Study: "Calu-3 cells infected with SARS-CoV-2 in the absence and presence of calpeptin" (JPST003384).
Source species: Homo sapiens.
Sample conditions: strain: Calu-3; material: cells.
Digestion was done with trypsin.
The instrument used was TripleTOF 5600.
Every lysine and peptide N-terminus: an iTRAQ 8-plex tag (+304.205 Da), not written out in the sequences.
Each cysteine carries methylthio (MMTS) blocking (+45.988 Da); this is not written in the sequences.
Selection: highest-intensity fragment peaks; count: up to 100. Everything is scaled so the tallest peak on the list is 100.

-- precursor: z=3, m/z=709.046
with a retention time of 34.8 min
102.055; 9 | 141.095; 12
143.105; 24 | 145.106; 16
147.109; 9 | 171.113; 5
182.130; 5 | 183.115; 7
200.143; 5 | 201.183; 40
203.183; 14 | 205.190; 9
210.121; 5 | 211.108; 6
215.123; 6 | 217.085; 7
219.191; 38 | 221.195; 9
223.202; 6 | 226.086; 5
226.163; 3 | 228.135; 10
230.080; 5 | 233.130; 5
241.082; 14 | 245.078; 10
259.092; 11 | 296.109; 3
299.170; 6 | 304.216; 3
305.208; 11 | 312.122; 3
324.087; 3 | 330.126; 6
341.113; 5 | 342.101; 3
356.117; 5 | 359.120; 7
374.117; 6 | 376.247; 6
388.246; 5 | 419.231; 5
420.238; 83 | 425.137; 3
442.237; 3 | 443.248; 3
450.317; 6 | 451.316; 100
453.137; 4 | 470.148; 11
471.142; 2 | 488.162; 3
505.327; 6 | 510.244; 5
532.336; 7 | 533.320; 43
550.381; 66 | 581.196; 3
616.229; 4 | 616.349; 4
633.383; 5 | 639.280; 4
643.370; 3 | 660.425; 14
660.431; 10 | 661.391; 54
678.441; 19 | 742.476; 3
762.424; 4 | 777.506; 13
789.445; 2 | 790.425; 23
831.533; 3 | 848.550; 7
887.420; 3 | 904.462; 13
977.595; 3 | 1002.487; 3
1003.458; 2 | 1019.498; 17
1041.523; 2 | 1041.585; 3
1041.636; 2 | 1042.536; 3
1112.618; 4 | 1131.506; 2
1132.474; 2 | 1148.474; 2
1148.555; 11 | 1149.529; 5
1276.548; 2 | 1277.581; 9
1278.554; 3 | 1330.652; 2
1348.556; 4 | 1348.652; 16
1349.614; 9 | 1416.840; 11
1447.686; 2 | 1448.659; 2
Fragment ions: 451.316 = y1, 226.163 = y1(2+), 550.381 = y2, 678.441 = y3, 777.506 = y4, 848.550 = y5, 977.595 = y6, 420.238 = b1, 533.320 = b2, 661.391 = b3, 790.425 = b4, 904.462 = b5, 1019.498 = b6, 1148.555 = b7, 1277.581 = b8, 1447.686 = b10, 660.431 = y3-H2O, 831.533 = y5-NH3, 643.370 = b3-H2O, 1002.487 = b6-NH3, 1131.506 = b7-NH3, 505.327 = a2, 633.383 = a3, 762.424 = a4, 171.113 = int AV, 228.135 = int VQ, 241.082 = int EE-H2O, 245.078 = int DE, 259.092 = int EE, 299.170 = int AVQ, 330.126 = int EEA, 359.120 = int END, 374.117 = int DEE, 488.162 = int ENDE, 102.055 = imm(E)
Shortlist: {"DIQENDEEAVQVK": 0.99}
Chemical formula: C76[13C]14H149N23[15N]2O33
Calculated mass: 2124.1160 Da
Bonds covered: 12 of 12
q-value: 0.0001
Source protein: 26S proteasome non-ATPase regulatory subunit 11 (PSMD11, O00231)
Observed mass: 2124.116 Da
Residues whose order the peaks leave open: none